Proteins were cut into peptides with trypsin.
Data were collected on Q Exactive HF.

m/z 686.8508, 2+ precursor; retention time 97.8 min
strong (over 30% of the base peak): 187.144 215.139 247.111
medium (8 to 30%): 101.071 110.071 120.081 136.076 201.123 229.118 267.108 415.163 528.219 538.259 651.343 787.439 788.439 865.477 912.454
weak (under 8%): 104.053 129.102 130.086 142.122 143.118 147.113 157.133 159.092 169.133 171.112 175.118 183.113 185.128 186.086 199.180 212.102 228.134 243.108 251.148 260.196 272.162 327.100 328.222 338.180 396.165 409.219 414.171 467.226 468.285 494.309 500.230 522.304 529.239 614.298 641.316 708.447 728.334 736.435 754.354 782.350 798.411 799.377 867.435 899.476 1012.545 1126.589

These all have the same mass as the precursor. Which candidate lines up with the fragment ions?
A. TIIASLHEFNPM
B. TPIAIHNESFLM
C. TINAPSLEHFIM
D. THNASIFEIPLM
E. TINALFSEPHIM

A - TIIASLHEFNPM. Matched fragment ions of the b and y series: 7 for A, 0 for B, 1 for C, 0 for D and 1 for E.

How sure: confident, 98%
Marked peaks:
- 104.053: imm. M
- 110.071: imm. H
- 120.081: imm. F
- 157.133: IA-CO internal
- 183.113: SL-H2O internal
- 185.128: IA internal
- 187.144: a2
- 201.123: SL internal
- 212.102: NP internal
- 215.139: b2
- 247.111: y2
- 251.148: LH internal
- 267.108: HE internal
- 272.162: IAS internal
- 328.222: b3
- 338.180: SLH internal
- 409.219: ASLH internal
- 467.226: SLHE internal
- 468.285: b5-H2O
- 528.219: HEFN internal
- 736.435: b7
- 865.477: b8
- 1012.545: b9
- 1126.589: b10